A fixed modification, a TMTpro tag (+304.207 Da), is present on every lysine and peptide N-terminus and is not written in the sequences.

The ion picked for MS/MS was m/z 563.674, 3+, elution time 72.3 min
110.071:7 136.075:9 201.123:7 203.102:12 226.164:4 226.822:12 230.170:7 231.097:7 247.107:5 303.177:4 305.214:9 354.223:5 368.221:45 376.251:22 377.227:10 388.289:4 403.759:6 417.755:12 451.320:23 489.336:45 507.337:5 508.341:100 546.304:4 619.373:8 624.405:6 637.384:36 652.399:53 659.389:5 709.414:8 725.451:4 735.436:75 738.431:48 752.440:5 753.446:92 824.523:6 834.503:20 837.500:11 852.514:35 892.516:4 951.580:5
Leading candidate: ALYTVVTEGK, 99%
Calculated mass: 1688.0006 Da | Share of listed intensity explained: 81% | Residues whose order the peaks leave open: none
Assignments:
110.071 7 ?
136.075 9 imm(Y)
201.123 7 internal TV
203.102 12 internal TE-CO
226.164 4 y1++
226.822 12 ?
230.170 7 ?
231.097 7 internal TE
247.107 5 ?
303.177 4 ?
305.214 9 cleaved tag
354.223 5 ?
368.221 45 ?
376.251 22 b1+
377.227 10 ?
388.289 4 ?
403.759 6 ?
417.755 12 ?
451.320 23 y1+
489.336 45 b2+
507.337 5 ?
508.341 100 y2+
546.304 4 ?
619.373 8 y3-H2O+
624.405 6 a3+
637.384 36 y3+
652.399 53 b3+
659.389 5 ?
709.414 8 ?
725.451 4 a4+
735.436 75 b4-H2O+
738.431 48 y4+
752.440 5 ?
753.446 92 b4+
824.523 6 a5+
834.503 20 b5-H2O+
837.500 11 y5+
852.514 35 b5+
892.516 4 ?
951.580 5 b6+

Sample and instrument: Digest: trypsin. Recorded on Orbitrap Fusion Lumos.